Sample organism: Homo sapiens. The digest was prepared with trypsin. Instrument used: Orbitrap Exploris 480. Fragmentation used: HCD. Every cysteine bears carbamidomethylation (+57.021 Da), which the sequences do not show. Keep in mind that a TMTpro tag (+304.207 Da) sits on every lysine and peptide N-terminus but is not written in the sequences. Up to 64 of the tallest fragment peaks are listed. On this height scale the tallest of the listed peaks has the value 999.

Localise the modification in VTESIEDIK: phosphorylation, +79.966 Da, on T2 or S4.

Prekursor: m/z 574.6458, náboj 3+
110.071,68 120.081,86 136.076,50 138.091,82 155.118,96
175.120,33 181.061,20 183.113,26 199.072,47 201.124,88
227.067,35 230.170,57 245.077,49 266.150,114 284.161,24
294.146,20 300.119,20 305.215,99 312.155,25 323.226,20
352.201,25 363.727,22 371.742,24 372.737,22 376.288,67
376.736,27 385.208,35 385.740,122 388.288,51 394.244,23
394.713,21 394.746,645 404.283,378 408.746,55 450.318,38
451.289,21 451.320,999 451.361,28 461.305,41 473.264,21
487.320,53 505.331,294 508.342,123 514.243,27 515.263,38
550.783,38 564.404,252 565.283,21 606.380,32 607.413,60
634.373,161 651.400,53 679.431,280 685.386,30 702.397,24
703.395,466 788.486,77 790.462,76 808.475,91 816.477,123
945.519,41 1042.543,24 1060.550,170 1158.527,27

It sits on S4: VTES(+79.97)IEDIK. The ions b2 at 505.331 and b3 at 634.373 fit S4 and not T2.

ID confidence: 99%
Peak identities: y1 at 451.320 | y2 at 564.404 | y3 at 679.431 | y4 at 808.475 | b1 at 404.283 | b2 at 505.331 | b3 at 634.373 | b7 at 1158.527 | y4-H2O at 790.462 | b2-H2O at 487.320 | b4-H3PO4 at 703.395 | b5-H3PO4 at 816.477 | b6-H3PO4 at 945.519 | b7-H3PO4 at 1060.550 | a1 at 376.288 | a3 at 606.380 | int ED-H2O at 227.067 | int ED at 245.077 | tag ion at 305.215